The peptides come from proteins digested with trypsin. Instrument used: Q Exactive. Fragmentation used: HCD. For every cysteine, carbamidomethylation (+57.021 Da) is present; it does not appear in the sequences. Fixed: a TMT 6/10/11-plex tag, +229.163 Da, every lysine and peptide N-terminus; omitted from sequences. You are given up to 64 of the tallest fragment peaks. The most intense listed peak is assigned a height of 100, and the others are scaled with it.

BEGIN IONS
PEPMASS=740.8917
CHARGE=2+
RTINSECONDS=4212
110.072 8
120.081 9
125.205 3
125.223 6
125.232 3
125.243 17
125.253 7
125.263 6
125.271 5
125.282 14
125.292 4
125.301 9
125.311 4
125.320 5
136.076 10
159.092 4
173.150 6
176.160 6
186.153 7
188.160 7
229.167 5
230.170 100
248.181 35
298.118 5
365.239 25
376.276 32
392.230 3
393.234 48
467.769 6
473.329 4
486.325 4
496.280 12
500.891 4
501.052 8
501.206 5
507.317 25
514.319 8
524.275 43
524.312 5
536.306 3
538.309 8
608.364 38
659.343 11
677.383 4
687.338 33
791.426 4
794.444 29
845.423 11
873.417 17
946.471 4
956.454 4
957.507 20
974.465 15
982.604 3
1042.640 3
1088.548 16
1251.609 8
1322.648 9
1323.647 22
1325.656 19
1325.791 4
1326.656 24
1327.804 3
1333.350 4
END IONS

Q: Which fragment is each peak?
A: imm(Y) (136.076), imm(W) (159.092), whole tag (230.170), a1 (365.239), y1 (376.276), b1 (393.234), a2 (496.280), y2 (507.317), b2 (524.275), y3 (608.364), a3 (659.343), b3 (687.338), y4 (794.444), a4 (845.423), b4 (873.417), a5 (946.471), b5-H2O (956.454), y5 (957.507), b5 (974.465), y6 (1088.548)

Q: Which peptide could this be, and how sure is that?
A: YMYWTMK [0.99]